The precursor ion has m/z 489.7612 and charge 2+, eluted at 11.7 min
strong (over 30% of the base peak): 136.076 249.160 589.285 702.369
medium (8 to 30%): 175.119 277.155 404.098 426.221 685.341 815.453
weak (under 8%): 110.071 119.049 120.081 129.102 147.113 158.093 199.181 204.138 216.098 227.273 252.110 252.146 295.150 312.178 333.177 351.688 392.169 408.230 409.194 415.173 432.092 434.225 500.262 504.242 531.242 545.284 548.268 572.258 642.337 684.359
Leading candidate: YIIYNHR, 99%
Chemical formula: C46H67N13O11; Calculated monoisotopic mass: 977.5083 Da; Mass error: -0.5 ppm; Share of listed intensity explained: 84%; Cleavages seen: 6 of 6; Observed mass: 977.508 Da; Order not shown by the fragments: none
Peak annotations:
175.119 y1
312.178 y2
426.221 y3
589.285 y4
702.369 y5
351.688 y5++
815.453 y6
408.230 y6++
277.155 b2
158.093 y1-NH3
409.194 y3-NH3
572.258 y4-NH3
685.341 y5-NH3
249.160 a2
252.110 int. NH
415.173 int. YNH
110.071 Imm-H
136.076 Imm-Y

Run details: For digestion, trypsin was used. Spectra were acquired by HCD fragmentation.